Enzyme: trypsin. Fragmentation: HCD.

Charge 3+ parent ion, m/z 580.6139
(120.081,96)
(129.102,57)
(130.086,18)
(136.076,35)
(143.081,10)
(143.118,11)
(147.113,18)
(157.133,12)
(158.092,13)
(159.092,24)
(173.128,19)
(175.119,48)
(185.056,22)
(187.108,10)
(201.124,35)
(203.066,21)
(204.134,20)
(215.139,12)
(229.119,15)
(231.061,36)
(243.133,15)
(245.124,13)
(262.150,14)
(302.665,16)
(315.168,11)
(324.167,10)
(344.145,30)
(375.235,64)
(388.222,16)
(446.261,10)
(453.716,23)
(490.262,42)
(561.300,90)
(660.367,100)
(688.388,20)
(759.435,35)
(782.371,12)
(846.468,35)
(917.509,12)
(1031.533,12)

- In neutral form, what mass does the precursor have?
  Applying (m/z − 1.00728) × 3 yields 1738.820 Da.

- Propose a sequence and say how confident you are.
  {"DDLFSMNASVVADLSR": "confident"}

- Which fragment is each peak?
  120.081 [imm F], 158.092 [y1-NH3], 173.128 [internal LS-CO], 175.119 [y1], 187.108 [internal SV], 201.124 [internal LS], 203.066 [a2], 229.119 [internal DL], 231.061 [b2], 245.124 [y2-NH3], 262.150 [y2], 344.145 [b3], 375.235 [y3], 490.262 [y4], 561.300 [y5], 660.367 [y6], 759.435 [y7], 846.468 [y8], 917.509 [y9]